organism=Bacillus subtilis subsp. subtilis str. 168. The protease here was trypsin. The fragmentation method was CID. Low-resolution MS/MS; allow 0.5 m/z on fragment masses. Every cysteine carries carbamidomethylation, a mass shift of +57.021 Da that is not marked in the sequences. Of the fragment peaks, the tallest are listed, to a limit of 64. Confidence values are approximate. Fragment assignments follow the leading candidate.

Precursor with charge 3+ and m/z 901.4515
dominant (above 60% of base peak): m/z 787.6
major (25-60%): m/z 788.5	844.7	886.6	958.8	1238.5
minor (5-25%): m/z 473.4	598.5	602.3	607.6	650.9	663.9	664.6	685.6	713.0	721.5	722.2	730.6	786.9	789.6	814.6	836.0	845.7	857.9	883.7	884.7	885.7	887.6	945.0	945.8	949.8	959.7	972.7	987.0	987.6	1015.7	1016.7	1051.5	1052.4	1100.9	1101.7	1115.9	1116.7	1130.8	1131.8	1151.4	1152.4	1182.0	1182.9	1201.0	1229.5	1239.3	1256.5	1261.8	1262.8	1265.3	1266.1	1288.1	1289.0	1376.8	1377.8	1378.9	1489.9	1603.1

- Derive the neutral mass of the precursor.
  In daltons, 2701.333, from (m/z − 1.00728) × 3.

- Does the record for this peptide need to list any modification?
  No reportable modification.

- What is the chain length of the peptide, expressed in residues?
  It contains 24 residues.

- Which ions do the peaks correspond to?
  {"y4": 473.4, "y5": 602.3, "b11++": 607.6, "b12++": 663.9, "b6": 685.6, "b13++": 721.5, "y6": 730.6, "y7": 787.6, "y7 isotope": 788.5, "b7": 814.6, "b15++": 844.7, "b8": 885.7, "y8": 886.6, "y8 isotope": 887.6, "b17-H2O++": 949.8, "b17++": 958.8, "b9": 972.7, "b18++": 987.0, "y9": 1015.7, "b19++": 1051.5, "b10": 1100.9, "b20++": 1115.9, "y10": 1130.8, "y10 isotope": 1131.8, "b21++": 1151.4, "y21++": 1182.0, "b22++": 1201.0, "y22-H2O++": 1229.5, "y22++": 1238.5, "y11": 1261.8, "y11 isotope": 1262.8, "y23++": 1288.1, "y12": 1376.8, "y13": 1489.9, "y14": 1603.1}

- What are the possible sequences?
  KVLTNEEASKLIDMDEVGQEAVQR - very high

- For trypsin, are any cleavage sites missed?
  Missed sites: 2, after K1 and K10.

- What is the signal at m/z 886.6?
  m/z 886.6 corresponds to y8, i.e. the last 8 residues (VGQEAVQR), charge 1+.